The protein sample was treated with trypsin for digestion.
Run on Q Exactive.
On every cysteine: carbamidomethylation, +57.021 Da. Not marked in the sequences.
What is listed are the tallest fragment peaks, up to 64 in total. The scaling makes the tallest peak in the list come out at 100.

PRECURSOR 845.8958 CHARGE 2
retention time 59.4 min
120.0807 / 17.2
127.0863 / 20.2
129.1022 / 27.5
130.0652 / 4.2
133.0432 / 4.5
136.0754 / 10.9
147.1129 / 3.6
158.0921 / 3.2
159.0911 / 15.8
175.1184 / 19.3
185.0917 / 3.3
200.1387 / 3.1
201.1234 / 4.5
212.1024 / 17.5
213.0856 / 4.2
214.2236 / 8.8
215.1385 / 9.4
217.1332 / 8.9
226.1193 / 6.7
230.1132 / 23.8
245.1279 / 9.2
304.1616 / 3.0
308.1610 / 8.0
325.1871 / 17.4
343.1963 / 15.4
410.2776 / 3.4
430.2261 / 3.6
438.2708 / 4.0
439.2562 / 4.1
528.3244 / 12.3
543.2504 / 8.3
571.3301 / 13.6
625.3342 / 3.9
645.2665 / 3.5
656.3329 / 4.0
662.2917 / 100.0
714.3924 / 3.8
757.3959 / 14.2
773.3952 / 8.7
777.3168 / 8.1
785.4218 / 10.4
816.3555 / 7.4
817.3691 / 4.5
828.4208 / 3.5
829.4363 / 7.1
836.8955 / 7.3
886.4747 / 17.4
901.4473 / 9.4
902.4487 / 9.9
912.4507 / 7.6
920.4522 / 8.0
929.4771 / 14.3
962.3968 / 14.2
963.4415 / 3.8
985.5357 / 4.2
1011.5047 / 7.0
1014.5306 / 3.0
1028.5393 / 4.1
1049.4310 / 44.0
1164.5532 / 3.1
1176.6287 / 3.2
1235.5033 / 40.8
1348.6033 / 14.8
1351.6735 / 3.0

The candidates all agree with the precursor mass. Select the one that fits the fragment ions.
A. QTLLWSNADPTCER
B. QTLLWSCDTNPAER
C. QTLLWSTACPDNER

Final answer: A, QTLLWSNADPTCER. Number of matched b and y ions: 10 for A, 8 for B and 8 for C.

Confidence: 99%
Fragment ions:
133.0432	immonium C(cam)
158.0921	y1-NH3
159.0911	immonium W
175.1184	y1
212.1024	b2-H2O
213.0856	b2-NH3
215.1385	int(TL)
230.1132	b2
304.1616	y2
325.1871	b3-H2O
343.1963	b3
438.2708	b4-H2O
439.2562	b4-NH3
625.3342	b5-NH3
645.2665	y5-NH3
662.2917	y5
777.3168	y6
836.8955	prec-H2O++
962.3968	y8
1049.4310	y9
1235.5033	y10
1348.6033	y11